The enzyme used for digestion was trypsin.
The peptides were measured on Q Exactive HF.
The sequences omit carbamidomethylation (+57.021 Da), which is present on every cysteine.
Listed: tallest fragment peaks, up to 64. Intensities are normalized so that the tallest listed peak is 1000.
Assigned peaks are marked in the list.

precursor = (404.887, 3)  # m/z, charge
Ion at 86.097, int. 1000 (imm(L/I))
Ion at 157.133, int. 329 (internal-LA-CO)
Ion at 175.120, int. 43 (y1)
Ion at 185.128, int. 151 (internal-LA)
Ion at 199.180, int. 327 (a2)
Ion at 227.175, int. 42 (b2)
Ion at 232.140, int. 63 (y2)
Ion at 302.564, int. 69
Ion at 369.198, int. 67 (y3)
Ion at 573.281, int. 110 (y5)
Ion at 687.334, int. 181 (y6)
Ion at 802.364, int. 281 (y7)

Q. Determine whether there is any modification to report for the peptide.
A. The answer is no.

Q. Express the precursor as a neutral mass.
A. Applying (m/z − 1.00728) × 3 yields 1211.639 Da.

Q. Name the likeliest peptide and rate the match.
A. {"ILALDNGFHGR": "secure, 99%"}